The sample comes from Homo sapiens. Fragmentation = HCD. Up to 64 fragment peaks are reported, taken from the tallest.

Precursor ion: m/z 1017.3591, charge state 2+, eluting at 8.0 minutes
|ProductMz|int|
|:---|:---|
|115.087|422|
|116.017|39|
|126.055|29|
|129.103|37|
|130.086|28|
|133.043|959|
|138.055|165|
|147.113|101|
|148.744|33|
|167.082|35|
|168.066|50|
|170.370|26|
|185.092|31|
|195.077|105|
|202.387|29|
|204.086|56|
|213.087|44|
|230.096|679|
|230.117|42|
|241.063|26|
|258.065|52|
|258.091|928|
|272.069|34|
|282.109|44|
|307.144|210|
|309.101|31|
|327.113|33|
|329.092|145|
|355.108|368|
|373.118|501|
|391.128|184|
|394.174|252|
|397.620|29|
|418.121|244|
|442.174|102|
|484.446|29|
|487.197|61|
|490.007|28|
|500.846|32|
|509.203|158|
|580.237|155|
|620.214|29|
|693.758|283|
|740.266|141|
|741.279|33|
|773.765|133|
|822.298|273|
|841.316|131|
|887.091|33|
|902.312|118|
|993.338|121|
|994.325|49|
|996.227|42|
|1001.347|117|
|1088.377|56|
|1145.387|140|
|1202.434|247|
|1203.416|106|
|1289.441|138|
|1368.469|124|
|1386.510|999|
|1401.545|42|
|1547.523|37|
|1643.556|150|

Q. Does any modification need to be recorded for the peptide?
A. Yes, specifically carbamidomethylation on C3, carbamidomethylation on C5, carbamidomethylation on C11, carbamidomethylation on C13 and carbamidomethylation on C17.

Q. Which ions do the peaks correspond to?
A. 129.103 y1-H2O; 130.086 y1-NH3; 133.043 immonium C(cam); 147.113 y1; 167.082 int(PS-H2O); 185.092 int(PS); 213.087 b2-H2O; 230.096 int(C(+57.02)P-CO); 258.091 int(C(+57.02)P); 307.144 y2; 373.118 b3-H2O; 391.128 b3; 394.174 y3; 418.121 int(C(+57.02)PC(+57.02)); 442.174 int(PC(+57.02)PS); 509.203 y4; 580.237 y5; 693.758 y13²⁺; 740.266 y6; 773.765 y14²⁺; 822.298 y15²⁺; 841.316 y7; 902.312 y16²⁺; 1001.347 y8; 1088.377 y9; 1145.387 y10; 1202.434 y11; 1289.441 y12; 1386.510 y13

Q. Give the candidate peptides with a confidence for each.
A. ETC(+57.02)PC(+57.02)PSGGSC(+57.02)TC(+57.02)ADSC(+57.02)K, secure